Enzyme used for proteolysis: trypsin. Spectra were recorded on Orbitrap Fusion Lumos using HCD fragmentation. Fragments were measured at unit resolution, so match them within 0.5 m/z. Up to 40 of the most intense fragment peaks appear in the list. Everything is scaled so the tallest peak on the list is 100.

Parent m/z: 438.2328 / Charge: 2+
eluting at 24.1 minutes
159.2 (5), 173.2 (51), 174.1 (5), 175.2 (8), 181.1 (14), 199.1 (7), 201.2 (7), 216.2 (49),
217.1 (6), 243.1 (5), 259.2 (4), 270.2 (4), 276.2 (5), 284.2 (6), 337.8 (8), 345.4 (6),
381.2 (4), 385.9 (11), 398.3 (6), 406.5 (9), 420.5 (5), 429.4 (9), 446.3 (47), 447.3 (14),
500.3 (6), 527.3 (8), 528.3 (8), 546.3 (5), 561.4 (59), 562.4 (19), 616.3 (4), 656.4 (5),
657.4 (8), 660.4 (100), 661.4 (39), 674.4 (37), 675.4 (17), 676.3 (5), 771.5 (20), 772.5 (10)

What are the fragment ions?
175.2 [y1], 276.2 [y2], 446.3 [y4], 561.4 [y5], 660.4 [y6], 216.2 [b2], 259.2 [y2-NH3], 771.5 [y7-NH3], 385.9 [y7-H2O++], 199.1 [b2-NH3], 429.4 [prec-H2O++], 447.3 [y4 isotope], 562.4 [y5 isotope], 661.4 [y6 isotope], 772.5 [y7-NH3 isotope]

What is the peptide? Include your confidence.
SQVDGLTR (99%)

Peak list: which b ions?
b2.

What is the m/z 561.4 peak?
Peak at m/z 561.4, assigned y5: the last 5 residues (DGLTR), charge 1+.

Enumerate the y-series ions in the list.
y1, y2, y4, y5 and y6.

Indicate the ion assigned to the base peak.
It is y6 at m/z 660.4: the last 6 residues (VDGLTR), charge 1+.